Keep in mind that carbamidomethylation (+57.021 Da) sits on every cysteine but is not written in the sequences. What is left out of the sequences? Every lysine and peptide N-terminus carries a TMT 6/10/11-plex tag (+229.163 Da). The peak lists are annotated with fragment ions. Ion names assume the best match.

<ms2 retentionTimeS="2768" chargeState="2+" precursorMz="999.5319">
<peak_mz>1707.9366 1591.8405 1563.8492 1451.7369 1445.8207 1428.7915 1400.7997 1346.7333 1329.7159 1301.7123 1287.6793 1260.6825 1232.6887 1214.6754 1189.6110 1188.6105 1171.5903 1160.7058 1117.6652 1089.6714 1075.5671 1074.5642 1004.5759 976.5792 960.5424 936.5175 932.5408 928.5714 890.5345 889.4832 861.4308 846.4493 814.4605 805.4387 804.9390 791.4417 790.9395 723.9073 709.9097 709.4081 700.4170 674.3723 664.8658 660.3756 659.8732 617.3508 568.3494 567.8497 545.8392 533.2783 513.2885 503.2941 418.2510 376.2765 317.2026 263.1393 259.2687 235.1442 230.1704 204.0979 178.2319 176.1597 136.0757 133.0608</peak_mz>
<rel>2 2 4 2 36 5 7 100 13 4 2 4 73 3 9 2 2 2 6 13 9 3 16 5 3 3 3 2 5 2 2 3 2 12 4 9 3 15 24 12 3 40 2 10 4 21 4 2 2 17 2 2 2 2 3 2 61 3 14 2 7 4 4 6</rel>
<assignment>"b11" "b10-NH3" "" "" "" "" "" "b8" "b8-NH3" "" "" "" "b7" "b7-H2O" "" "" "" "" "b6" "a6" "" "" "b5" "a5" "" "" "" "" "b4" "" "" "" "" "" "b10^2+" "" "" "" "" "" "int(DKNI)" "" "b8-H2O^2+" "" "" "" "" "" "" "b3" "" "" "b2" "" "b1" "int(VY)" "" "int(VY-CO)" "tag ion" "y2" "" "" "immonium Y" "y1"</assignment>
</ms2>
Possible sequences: {"STDKNIDNVYVSAN": "99%"}
Modifications: only the fixed ones
Molecular formula: C80[13C]8H142N20[15N]2O30
Calculated mass: 1997.0471 Da
Mass error: +1.1 ppm
Matched intensity: 47%
Bonds covered: 12 of 13
Organism: Bacillus subtilis
Observed mass: 1997.049 Da

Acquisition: Species sampled: Bacillus subtilis PY79. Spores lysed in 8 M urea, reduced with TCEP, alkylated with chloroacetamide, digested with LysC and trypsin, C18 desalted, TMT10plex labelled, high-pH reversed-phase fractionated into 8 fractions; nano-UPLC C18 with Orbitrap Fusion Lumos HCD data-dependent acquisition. Conditions of this sample: strain: PY79; material: mature spores; extract: high pH reversed-phase peptide fraction; fraction: 3. Proteins were digested with trypsin.